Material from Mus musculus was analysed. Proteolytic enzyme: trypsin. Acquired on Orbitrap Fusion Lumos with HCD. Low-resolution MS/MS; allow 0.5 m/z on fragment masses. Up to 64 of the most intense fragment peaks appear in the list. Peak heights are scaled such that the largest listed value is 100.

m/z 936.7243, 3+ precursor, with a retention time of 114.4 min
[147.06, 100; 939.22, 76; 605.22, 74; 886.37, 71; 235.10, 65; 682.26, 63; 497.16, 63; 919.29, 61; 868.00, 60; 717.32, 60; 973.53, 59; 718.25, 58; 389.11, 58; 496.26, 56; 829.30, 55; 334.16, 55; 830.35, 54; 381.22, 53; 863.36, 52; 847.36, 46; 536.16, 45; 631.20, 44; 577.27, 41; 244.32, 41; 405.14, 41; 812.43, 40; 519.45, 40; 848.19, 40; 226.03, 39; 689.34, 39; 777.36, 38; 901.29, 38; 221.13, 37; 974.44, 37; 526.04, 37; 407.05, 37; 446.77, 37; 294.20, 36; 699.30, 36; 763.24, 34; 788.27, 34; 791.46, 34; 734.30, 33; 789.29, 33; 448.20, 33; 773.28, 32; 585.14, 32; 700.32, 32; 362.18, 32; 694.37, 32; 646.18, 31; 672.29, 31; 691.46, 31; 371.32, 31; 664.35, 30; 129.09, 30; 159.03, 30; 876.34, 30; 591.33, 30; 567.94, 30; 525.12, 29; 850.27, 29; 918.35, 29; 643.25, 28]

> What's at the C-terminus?
Lysine [K].

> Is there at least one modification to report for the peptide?
Yes. Modification entry: oxidation on M3.

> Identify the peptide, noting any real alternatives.
ADM[+15.9949]ANEDLLSDGTNENESGFWDSFK
Est. probability: 0.99

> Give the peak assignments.
129.09 y1-18, 147.06 y1, 294.20 y2, 334.16 b3, 381.22 y3, 405.14 b4, 496.26 y4, 682.26 y5, 763.24 b7, 829.30 y6, 876.34 b8, 886.37 y7, 918.35 b17^2+, 973.53 y8, 974.44 y8 M+1